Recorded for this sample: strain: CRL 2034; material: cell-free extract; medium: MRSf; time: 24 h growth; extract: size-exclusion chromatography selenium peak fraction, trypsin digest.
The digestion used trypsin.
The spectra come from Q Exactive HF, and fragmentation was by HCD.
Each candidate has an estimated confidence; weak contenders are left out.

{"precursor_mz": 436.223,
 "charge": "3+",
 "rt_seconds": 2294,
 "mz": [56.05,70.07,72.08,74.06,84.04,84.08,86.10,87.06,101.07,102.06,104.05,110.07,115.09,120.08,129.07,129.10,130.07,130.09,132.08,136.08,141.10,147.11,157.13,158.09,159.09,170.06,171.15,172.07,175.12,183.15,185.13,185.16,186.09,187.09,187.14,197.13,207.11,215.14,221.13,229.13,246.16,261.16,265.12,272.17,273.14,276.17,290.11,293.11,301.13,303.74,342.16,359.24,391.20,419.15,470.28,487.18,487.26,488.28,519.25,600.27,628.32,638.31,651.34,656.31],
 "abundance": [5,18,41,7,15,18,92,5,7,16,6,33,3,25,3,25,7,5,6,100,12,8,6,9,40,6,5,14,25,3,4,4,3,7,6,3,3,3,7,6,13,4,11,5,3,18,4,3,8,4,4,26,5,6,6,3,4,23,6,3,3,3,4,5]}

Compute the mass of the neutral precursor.
Applying (m/z − 1.00728) × 3 yields 1305.647 Da.

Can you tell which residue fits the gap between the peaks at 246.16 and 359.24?
Subtraction gives 113.08, which matches the residue mass of leucine or isoleucine (L/I) (113.08).

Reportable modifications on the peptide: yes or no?
No, none to report.

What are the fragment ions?
y1 +R: 175.12
y2 +A: 246.16
y3 +L: 359.24
y4 +E: 488.28
y5 +Y: 651.34
b3 +FGH: 342.16
b7: 656.31
y1-NH3: 158.09
y2-NH3: 229.13
y4-H2O: 470.28
b2-H2O: 187.09
b7-H2O: 638.31
a7: 628.32
GA-CO internal: 101.07
GA internal: 129.07
LA-CO internal: 157.13
LA internal: 185.13
YE-CO internal: 265.12
YE internal: 293.11
VGAY internal: 391.20
immonium V: 72.08
immonium E-H2O: 84.04
immonium L/I: 86.10
immonium E: 102.06
immonium H: 110.07
immonium F: 120.08
immonium Y: 136.08

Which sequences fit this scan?
FGHSVGAYELAR
Chance of being right: 0.99

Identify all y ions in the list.
y1, y2, y3, y4 and y5.

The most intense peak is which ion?
The peak at m/z 136.08 belongs to immonium Y, i.e. the immonium ion of tyrosine.